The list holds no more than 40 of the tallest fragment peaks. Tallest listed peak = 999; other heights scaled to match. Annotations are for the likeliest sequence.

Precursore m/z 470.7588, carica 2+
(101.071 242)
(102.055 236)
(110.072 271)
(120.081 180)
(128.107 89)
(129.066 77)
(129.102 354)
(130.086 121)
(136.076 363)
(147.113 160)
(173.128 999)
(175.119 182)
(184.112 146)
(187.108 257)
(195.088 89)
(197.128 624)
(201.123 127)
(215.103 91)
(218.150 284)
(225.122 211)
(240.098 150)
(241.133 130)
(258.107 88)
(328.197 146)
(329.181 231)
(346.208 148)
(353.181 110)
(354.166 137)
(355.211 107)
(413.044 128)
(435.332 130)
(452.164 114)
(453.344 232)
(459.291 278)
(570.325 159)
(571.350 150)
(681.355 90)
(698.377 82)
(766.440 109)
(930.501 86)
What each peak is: {"y1 +K": 147.113, "y2 +A": 218.150, "y3 +Q": 346.208, "y4 +L": 459.291, "b2 +(pyro)-QL": 225.122, "b3 +E": 354.166, "y1-18": 129.102, "y1-17": 130.086, "y2-17": 201.123, "y3-18": 328.197, "y3-17": 329.181, "y5-17": 570.325, "y6-18": 698.377, "a2": 197.128, "immonium Q": 101.071, "immonium E": 102.055}
Sequences that fit:
* (pyro)-QLEQLQAK | 0.99
Modifications: cyclisation to pyroglutamate on the N-terminus
Theoretical neutral mass: 939.5025 Da
Error: +0.5 ppm
Cleavages seen: 6 of 7
Observed mass: 939.503 Da
Order not fixed by the main ion series: Q1-L2

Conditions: Protease: trypsin.